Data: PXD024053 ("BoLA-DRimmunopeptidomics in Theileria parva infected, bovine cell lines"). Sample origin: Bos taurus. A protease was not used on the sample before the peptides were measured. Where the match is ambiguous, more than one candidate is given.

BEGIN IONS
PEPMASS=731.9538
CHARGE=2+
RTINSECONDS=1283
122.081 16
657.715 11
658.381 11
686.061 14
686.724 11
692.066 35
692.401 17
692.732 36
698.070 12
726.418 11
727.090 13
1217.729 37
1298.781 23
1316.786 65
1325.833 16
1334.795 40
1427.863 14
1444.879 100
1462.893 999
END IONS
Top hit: HTNNLRPKKKVK
Match confidence: high, 90%
Mods: none
Mass error: +2.6 ppm
Bonds covered: 3 of 11
Protein match: Ubiquitin-ribosomal protein eL40 fusion protein (UBA52, P63048)
Observed mass: 1461.893 Da
Fragment assignments: 1462.893 = parent | 1316.786 = b11 | 1217.729 = b10 | 1298.781 = b11-18 | 1325.833 = y11